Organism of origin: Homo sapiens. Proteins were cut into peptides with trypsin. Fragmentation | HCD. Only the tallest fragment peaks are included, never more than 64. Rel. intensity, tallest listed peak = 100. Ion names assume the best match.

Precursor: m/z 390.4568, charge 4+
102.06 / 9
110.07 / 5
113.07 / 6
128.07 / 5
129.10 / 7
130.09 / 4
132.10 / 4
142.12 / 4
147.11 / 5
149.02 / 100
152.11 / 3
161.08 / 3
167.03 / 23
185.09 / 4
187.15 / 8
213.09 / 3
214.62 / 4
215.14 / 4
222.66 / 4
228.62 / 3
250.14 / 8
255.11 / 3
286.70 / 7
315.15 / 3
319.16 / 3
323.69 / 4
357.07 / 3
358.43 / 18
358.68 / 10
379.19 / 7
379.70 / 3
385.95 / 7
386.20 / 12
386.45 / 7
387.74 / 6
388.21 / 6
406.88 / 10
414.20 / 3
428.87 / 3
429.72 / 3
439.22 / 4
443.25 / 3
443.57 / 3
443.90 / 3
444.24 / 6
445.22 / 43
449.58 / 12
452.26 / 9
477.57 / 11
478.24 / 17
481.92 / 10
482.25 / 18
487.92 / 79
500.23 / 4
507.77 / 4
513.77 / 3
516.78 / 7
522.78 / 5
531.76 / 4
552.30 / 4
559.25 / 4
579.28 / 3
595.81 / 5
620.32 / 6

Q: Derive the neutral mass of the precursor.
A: 1557.798 Da. Working: subtract the proton mass 1.00728 from the m/z, then multiply by 4.

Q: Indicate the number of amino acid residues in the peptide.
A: Peptide length = 13 residues.

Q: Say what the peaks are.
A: 147.11 [y1 +K]; 286.70 [y4++ +RLR]; 387.74 [y6++ +SD]; 452.26 [y7++ +E]; 516.78 [y8++ +E]; 552.30 [y9++ +A]; 595.81 [y10++ +S]; 449.58 [y11+++ +R]; 487.92 [y12+++ +D]; 213.09 [b2 +PD]; 228.62 [b4++ +RS]; 129.10 [y1-H2O]; 130.09 [y1-NH3]; 443.25 [y7-H2O++]; 507.77 [y8-H2O++]; 185.09 [a2]; 385.95 [parent-H2O++++]; 386.20 [parent-NH3++++]; 102.06 [immonium E]; 386.45 [parent-NH3++++ M+1]

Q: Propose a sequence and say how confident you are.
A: PDRSAEESDRLRK
Assignment confidence: 99%

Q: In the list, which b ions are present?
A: b2 and b4.

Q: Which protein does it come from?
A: Afadin (AFDN, P55196), residues 1547 to 1559.

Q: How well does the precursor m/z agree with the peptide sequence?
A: Theory gives m/z 390.4538; the error is then +7.8 ppm.